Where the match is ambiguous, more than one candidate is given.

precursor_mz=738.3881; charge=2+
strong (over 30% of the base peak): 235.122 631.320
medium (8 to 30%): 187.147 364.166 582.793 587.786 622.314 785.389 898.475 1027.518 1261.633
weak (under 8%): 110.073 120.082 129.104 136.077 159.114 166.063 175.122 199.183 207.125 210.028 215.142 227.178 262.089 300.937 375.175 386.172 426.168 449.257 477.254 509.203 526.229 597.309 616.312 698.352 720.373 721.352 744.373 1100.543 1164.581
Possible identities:
* TIPHEISTTFSSR (very strong, 99%)
Mods: none | Monoisotopic mass: 1474.7416 Da | Precursor error: +13.6 ppm | Intensity explained: 79% | Bonds covered: 8 of 12 | Observed mass: 1474.762 Da
Peak identities: {"imm H": 110.073, "imm F": 120.082, "y1": 175.122, "a2": 187.147, "int. PH-CO": 207.125, "b2": 215.142, "int. PH": 235.122, "int. PHE": 364.166, "b4": 449.257, "int. IPHE": 477.254, "y10 2+": 582.793, "y5": 597.309, "y11-H2O 2+": 622.314, "y11 2+": 631.320, "y6": 698.352, "y7": 785.389, "y8": 898.475, "y9": 1027.518, "y10": 1164.581, "y11": 1261.633}

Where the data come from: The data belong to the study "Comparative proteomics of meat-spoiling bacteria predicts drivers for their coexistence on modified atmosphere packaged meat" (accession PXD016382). Sample details: material: bacterial cells; medium: meat simulation medium; time: exponential growth phase. The proteins had been digested by trypsin. MS instrument: Q Exactive HF-X | fragmentation: HCD.